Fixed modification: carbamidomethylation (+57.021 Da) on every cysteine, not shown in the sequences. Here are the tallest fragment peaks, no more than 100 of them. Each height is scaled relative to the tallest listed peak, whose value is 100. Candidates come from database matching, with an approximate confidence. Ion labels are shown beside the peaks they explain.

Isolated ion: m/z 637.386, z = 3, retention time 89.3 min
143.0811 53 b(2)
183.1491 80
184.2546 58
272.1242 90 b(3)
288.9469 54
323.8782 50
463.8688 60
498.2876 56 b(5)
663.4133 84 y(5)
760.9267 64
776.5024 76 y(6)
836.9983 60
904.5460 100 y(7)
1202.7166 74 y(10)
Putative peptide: AAELLPIAVQQLYVLLR - 90%
Monoisotopic mass: 1909.1401 Da | Share of listed intensity explained: 56% | Protein: Signal recognition particle subunit SRP72 (ASPBRDRAFT_594660, A0A1L9UGV9) | Protein's organism: Aspergillus brasiliensis

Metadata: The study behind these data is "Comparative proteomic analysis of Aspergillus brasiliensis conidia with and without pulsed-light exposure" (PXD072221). Source organism: Aspergillus brasiliensis CBS 101740. The sample: strain: CBS 101740; material: conidia; treatment: untreated control; dose: 0 J/cm2. Protein digestion was performed with trypsin. The data come from Q Exactive HF.